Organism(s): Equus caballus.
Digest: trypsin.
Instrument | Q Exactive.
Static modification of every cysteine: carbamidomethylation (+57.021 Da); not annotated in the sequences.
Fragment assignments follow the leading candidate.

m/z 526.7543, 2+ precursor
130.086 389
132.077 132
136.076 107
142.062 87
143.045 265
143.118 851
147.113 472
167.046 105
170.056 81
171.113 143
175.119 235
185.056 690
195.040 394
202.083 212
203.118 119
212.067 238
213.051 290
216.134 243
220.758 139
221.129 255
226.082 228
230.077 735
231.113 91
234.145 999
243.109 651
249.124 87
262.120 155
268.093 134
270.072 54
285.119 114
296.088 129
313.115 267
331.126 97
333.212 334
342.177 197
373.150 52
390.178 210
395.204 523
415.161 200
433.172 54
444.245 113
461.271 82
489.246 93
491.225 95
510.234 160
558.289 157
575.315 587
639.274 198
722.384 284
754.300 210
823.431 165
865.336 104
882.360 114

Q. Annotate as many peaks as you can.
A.
mz,ion
147.113,y1
234.145,y2
333.212,y3
461.271,y4
575.315,y5
722.384,y6
823.431,y7
230.077,b2
331.126,b3
130.086,y1-NH3
216.134,y2-H2O
444.245,y4-NH3
558.289,y5-NH3
212.067,b2-H2O
213.051,b2-NH3
313.115,b3-H2O
202.083,a2
221.129,internal-TF-CO
231.113,internal-TF-H2O
243.109,internal-NQ
249.124,internal-TF
262.120,internal-FN
342.177,internal-NQV
390.178,internal-FNQ
489.246,internal-FNQV
491.225,internal-TFNQ

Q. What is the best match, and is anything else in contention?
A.
1) DNTFNQVSK (prob. 0.99)

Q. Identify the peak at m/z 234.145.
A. The ion y2 accounts for m/z 234.145: the last 2 residues (SK), charge 1+.

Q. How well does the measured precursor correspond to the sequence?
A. Calculated m/z: 526.7540; error: +0.6 ppm.